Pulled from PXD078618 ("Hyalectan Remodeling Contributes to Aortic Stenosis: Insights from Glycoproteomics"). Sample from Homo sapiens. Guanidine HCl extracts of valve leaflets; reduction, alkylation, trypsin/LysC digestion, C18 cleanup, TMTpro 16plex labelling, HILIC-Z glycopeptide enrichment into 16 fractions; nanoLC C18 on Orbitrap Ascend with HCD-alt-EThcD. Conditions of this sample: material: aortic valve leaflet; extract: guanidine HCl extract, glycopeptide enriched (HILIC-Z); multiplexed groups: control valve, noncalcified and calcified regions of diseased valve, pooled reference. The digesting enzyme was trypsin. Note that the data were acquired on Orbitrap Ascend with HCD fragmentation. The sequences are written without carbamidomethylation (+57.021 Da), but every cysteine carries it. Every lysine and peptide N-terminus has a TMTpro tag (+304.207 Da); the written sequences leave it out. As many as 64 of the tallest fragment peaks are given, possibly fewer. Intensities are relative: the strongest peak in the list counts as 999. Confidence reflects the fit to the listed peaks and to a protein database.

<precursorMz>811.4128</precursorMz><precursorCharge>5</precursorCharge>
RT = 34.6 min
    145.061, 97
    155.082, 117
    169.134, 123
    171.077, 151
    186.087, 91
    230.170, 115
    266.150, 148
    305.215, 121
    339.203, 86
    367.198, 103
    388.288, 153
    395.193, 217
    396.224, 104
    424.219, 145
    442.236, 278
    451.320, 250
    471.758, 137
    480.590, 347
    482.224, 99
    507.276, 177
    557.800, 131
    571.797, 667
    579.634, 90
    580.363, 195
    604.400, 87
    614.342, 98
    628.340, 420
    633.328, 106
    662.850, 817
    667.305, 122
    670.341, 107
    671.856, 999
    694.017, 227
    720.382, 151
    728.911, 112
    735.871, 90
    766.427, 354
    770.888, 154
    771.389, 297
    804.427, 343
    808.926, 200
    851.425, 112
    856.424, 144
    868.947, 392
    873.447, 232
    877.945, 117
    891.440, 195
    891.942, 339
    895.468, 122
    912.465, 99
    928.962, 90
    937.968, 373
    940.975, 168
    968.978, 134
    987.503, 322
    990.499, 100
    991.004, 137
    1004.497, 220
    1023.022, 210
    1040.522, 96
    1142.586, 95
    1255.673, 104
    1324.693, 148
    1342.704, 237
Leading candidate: REQSHAEISPPAESGQAVEECKEEGEEK (confidence 0.99)
Modifications: only the fixed ones | Precursor error: +1.5 ppm | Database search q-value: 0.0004 | Observed mass: 4052.028 Da | Residues whose order the peaks leave open: R1-H5, P11-A12, K22-E23, G25-E26
Annotation: 451.320 y1; 580.363 y2; 766.427 y4; 895.468 y5; 728.911 y7^2; 808.926 y8^2; 873.447 y9^2; 937.968 y10^2; 987.503 y11^2; 1023.022 y12^2; 471.758 b5^2; 507.276 b6^2; 1142.586 b7; 571.797 b7^2; 1255.673 b8; 628.340 b8^2; 1342.704 b9; 671.856 b9^2; 720.382 b10^2; 480.590 b10^3; 804.427 b12^2; 868.947 b13^2; 579.634 b13^3; 912.465 b14^2; 940.975 b15^2; 670.341 b16^3; 1040.522 b17^2; 694.017 b17^3; 928.962 y10-H2O^2; 1324.693 b9-H2O; 662.850 b9-H2O^2; 145.061 internal-SG; 186.087 internal-GQ; 266.150 internal-PPA; 395.193 internal-PPAE; 482.224 internal-PPAES; 851.425 internal-EECK; 305.215 tag ion